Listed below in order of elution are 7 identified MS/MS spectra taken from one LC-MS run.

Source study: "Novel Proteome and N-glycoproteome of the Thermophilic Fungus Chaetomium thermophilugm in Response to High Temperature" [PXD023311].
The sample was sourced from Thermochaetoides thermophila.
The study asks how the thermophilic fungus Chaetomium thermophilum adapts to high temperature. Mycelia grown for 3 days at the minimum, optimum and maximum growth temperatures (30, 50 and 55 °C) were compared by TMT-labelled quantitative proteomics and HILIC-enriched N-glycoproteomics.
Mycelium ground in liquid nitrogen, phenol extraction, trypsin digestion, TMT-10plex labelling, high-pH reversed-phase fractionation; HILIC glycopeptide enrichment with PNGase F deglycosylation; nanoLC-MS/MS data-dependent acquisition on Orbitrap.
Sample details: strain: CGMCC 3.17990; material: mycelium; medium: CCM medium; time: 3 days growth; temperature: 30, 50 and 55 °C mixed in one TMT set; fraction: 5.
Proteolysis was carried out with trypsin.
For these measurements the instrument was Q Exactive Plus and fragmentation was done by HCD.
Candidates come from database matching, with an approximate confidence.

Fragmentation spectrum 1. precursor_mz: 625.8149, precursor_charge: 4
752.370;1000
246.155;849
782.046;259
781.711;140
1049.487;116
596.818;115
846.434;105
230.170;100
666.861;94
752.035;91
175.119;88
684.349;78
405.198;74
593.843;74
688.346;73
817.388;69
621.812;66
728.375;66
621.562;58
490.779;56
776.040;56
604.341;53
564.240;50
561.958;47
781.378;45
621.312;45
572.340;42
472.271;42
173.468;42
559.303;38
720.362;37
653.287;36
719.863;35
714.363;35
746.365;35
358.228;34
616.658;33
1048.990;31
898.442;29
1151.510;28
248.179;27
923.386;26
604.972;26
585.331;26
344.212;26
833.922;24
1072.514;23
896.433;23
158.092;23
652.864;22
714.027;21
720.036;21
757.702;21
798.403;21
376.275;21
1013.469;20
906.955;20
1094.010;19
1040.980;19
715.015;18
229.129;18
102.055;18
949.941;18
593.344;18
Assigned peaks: [(175.119, "y1 +R"), (246.155, "y2 +A"), (653.287, "y5 +YED"), (405.198, "y6^2 +R"), (561.958, "y12^3"), (906.955, "y13^2 +E"), (604.972, "y13^3"), (715.015, "y16^3 +NSE"), (358.228, "b1 +(+229.16)-Q"), (472.271, "b2 +N"), (559.303, "b3 +S"), (688.346, "b4 +E"), (817.388, "b5 +E"), (666.861, "b8^2 +ASK(+229.16)"), (846.434, "b11^2 +PFD"), (616.658, "b12^3 +R"), (714.027, "b14^3 +YE"), (752.370, "b15^3 +D"), (158.092, "y1-17"), (229.129, "y2-17"), (1151.510, "y9-17"), (798.403, "y11-17^2"), (833.922, "y12-17^2"), (898.442, "y13-17^2"), (621.312, "prec-18^4"), (621.562, "prec-17^4"), (564.240, "int(DRYE)"), (102.055, "imm E"), (230.170, "cleaved tag"), (621.812, "prec-17^4 13C"), (714.363, "b14^3 13C")]
Sequence: (+229.16)-QNSEEASK(+229.16)PFDRYEDAR (99%)

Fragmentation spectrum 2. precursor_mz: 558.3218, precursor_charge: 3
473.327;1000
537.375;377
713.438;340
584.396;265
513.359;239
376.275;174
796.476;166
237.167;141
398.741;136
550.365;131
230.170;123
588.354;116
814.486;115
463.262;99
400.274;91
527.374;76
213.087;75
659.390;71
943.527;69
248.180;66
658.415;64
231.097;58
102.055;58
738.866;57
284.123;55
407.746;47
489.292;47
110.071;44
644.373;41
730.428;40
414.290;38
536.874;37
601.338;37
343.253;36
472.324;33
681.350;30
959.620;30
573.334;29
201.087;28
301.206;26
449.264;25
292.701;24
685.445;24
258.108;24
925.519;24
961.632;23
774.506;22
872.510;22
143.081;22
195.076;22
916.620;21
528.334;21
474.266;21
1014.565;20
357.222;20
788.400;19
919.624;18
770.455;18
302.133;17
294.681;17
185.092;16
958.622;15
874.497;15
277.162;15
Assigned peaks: [(376.275, "y1 +K(+229.16)"), (473.327, "y2 +P"), (237.167, "y2^2"), (588.354, "y3 +D"), (294.681, "y3^2"), (659.390, "y4 +A"), (730.428, "y5 +A"), (301.206, "b1 +(+229.16)-A"), (400.274, "b2 +V"), (513.359, "b3 +I"), (584.396, "b4 +A"), (713.438, "b5 +E"), (814.486, "b6 +T"), (943.527, "b7 +E"), (1014.565, "b8 +A"), (796.476, "b6-18"), (925.519, "b7-18"), (685.445, "a5"), (143.081, "int(AA)"), (185.092, "int(DP-28)"), (201.087, "int(AE)"), (213.087, "int(DP)"), (231.097, "int(ET)"), (258.108, "int(AAD)"), (284.123, "int(ADP)"), (302.133, "int(AET)"), (102.055, "imm E"), (230.170, "cleaved tag")]
Sequence: (+229.16)-AVIAETEAADPK(+229.16) (99%)

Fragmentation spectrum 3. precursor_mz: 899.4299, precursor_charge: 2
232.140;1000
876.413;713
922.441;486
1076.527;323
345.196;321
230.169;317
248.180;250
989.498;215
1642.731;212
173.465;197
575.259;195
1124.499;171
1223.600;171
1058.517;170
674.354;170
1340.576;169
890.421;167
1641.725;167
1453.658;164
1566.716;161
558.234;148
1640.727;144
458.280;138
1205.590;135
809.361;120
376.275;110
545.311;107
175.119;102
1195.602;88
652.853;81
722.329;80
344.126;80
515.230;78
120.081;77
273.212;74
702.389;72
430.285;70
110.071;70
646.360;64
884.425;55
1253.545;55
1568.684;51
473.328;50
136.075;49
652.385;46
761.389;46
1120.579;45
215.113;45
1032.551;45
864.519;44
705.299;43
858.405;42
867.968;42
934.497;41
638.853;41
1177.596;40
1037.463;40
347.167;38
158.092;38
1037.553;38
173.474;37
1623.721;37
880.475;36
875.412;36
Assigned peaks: [(175.119, "y1 +R"), (232.140, "y2 +G"), (347.167, "y3 +D"), (575.259, "y5 +PM"), (722.329, "y6 +F"), (809.361, "y7 +S"), (922.441, "y8 +I"), (1037.463, "y9 +D"), (1124.499, "y10 +S"), (1253.545, "y11 +E"), (1340.576, "y12 +S"), (1453.658, "y13 +L"), (345.196, "b1 +(+229.16)-D"), (458.280, "b2 +L"), (545.311, "b3 +S"), (674.354, "b4 +E"), (761.389, "b5 +S"), (876.413, "b6 +D"), (989.498, "b7 +I"), (1076.527, "b8 +S"), (1223.600, "b9 +F"), (1566.716, "b12 +PMD"), (158.092, "y1-17"), (215.113, "y2-17"), (558.234, "y5-17"), (705.299, "y6-17"), (858.405, "b6-18"), (1058.517, "b8-18"), (1205.590, "b9-18"), (430.285, "a2"), (646.360, "a4"), (1195.602, "a9"), (890.421, "prec-18^2"), (344.126, "int(PMD)"), (120.081, "imm F"), (230.169, "cleaved tag")]
Sequence: (+229.16)-DLSESDISFPMDGR (99%)

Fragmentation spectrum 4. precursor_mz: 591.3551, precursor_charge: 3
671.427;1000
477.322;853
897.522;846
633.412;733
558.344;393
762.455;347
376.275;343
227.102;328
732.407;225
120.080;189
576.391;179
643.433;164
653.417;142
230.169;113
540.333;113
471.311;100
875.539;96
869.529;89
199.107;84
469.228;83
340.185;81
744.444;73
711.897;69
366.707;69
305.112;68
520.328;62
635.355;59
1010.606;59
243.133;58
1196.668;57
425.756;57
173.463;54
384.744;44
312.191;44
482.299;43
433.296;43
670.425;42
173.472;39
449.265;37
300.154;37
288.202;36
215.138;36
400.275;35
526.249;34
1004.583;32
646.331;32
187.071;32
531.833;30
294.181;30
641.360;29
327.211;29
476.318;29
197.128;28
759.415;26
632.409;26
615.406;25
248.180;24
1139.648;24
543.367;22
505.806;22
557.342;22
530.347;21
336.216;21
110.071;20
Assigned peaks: [(376.275, "y1 +K(+229.16)"), (477.322, "y2 +T"), (576.391, "y3 +V"), (633.412, "y4 +G"), (762.455, "y5 +E"), (875.539, "y6 +I"), (1004.583, "y7 +E"), (400.275, "b2 +(+229.16)-GI"), (471.311, "b3 +A"), (558.344, "b4 +S"), (671.427, "b5 +L"), (897.522, "b7 +PE"), (1010.606, "b8 +I"), (1139.648, "b9 +E"), (1196.668, "b10 +G"), (615.406, "y4-18"), (744.444, "y5-18"), (540.333, "b4-18"), (653.417, "b5-18"), (530.347, "a4"), (643.433, "a5"), (869.529, "a7"), (187.071, "int(EG)"), (199.107, "int(PE-28)"), (215.138, "int(EI-28)"), (227.102, "int(PE)"), (243.133, "int(EI)"), (300.154, "int(IEG)"), (340.185, "int(LPE)"), (469.228, "int(PEIE)"), (526.249, "int(PEIEG)"), (230.169, "cleaved tag")]
Sequence: (+229.16)-GIASLPEIEGVTK(+229.16) (99%)

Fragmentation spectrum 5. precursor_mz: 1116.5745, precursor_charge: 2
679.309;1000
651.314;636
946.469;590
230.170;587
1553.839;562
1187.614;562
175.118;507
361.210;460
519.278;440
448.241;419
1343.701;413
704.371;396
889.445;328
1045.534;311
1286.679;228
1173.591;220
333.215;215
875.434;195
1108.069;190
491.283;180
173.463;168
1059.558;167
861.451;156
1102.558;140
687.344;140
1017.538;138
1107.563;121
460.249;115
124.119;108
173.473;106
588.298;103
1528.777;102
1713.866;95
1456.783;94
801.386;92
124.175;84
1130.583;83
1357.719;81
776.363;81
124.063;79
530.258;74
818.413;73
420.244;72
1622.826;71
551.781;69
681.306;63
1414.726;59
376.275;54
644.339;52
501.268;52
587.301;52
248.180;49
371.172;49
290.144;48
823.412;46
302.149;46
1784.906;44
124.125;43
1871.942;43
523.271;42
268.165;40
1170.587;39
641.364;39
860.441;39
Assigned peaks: [(175.118, "y1 +R"), (290.144, "y2 +D"), (460.249, "y4 +GI"), (704.371, "y6 +PF"), (818.413, "y7 +N"), (875.434, "y8 +G"), (1059.558, "y10 +LA"), (1130.583, "y11 +A"), (1187.614, "y12 +G"), (1343.701, "y14 +GV"), (1456.783, "y15 +L"), (1553.839, "y16 +P"), (1713.866, "y17 +C(+57.02)"), (1784.906, "y18 +A"), (1871.942, "y19 +S"), (361.210, "b1 +(+229.16)-M"), (448.241, "b2 +S"), (519.278, "b3 +A"), (679.309, "b4 +C(+57.02)"), (776.363, "b5 +P"), (889.445, "b6 +L"), (946.469, "b7 +G"), (1045.534, "b8 +V"), (1102.558, "b9 +G"), (1173.591, "b10 +A"), (1286.679, "b11 +L"), (1357.719, "b12 +A"), (1414.726, "b13 +G"), (1528.777, "b14 +N"), (687.344, "y6-17"), (801.386, "y7-17"), (1170.587, "y12-17"), (501.268, "b3-18"), (333.215, "a1"), (420.244, "a2"), (491.283, "a3"), (651.314, "a4"), (861.451, "a6"), (1017.538, "a8"), (1107.563, "prec-18^2"), (1108.069, "prec-17^2"), (268.165, "int(PLG)"), (302.149, "int(PFG)"), (371.172, "int(C(+57.02)PL)"), (530.258, "int(PFGID)"), (230.170, "cleaved tag")]
Sequence: (+229.16)-MSAC(+57.02)PLGVGALAGNPFGIDR (99%)

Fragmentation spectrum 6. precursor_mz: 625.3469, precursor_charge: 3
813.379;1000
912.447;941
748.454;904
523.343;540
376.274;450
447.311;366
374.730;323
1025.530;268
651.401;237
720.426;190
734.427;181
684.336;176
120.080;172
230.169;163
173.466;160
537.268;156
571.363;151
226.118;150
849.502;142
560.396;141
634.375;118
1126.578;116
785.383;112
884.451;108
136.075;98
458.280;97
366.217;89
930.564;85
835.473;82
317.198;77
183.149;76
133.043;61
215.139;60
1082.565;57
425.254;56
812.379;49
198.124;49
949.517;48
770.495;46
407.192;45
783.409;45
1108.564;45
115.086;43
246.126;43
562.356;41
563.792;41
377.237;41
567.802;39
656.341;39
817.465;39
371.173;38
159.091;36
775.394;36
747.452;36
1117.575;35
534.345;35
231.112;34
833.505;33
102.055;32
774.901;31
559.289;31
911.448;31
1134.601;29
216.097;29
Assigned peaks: [(376.274, "y1 +K(+229.16)"), (523.343, "y2 +F"), (651.401, "y3 +Q"), (748.454, "y4 +P"), (374.730, "y4^2"), (849.502, "y5 +T"), (425.254, "y5^2"), (377.237, "b1 +(+229.16)-F"), (537.268, "b2 +C(+57.02)"), (684.336, "b3 +F"), (813.379, "b4 +E"), (912.447, "b5 +V"), (1025.530, "b6 +I"), (1126.578, "b7 +T"), (634.375, "y3-17"), (366.217, "y4-17^2"), (1108.564, "b7-18"), (656.341, "a3"), (785.383, "a4"), (884.451, "a5"), (198.124, "int(PQ-28)"), (215.139, "int(IT)"), (226.118, "int(PQ)"), (102.055, "imm E"), (120.080, "imm F"), (133.043, "imm C(cam)"), (230.169, "cleaved tag")]
Sequence: (+229.16)-FC(+57.02)FEVITPQFK(+229.16) (99%)

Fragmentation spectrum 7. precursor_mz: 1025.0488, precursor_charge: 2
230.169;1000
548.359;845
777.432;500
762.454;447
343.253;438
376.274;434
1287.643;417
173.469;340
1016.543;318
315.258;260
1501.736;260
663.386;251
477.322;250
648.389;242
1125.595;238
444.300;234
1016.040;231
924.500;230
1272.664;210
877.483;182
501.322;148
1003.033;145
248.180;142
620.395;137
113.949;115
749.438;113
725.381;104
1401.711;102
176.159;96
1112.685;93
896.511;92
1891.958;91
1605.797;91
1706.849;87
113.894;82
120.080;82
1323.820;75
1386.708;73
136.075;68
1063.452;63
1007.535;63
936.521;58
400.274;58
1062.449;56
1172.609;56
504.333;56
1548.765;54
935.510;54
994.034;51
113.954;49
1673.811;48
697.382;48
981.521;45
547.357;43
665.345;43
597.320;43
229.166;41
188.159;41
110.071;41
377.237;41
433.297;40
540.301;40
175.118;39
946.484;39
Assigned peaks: [(376.274, "y1 +K(+229.16)"), (477.322, "y2 +T"), (548.359, "y3 +A"), (663.386, "y4 +D"), (762.454, "y5 +V"), (877.483, "y6 +D"), (1125.595, "y8 +TF"), (1272.664, "y9 +F"), (1401.711, "y10 +E"), (1548.765, "y11 +F"), (1605.797, "y12 +G"), (1706.849, "y13 +T"), (343.253, "b1 +(+229.16)-L"), (444.300, "b2 +T"), (501.322, "b3 +G"), (648.389, "b4 +F"), (777.432, "b5 +E"), (924.500, "b6 +F"), (1172.609, "b8 +TF"), (1287.643, "b9 +D"), (1386.708, "b10 +V"), (1501.736, "b11 +D"), (1673.811, "b13 +AT"), (1007.535, "b7-18"), (315.258, "a1"), (620.395, "a4"), (749.438, "a5"), (896.511, "a6"), (1016.040, "prec-18^2"), (1016.543, "prec-17^2"), (120.080, "imm F"), (230.169, "cleaved tag")]
Sequence: (+229.16)-LTGFEFTFDVDATK(+229.16) (99%)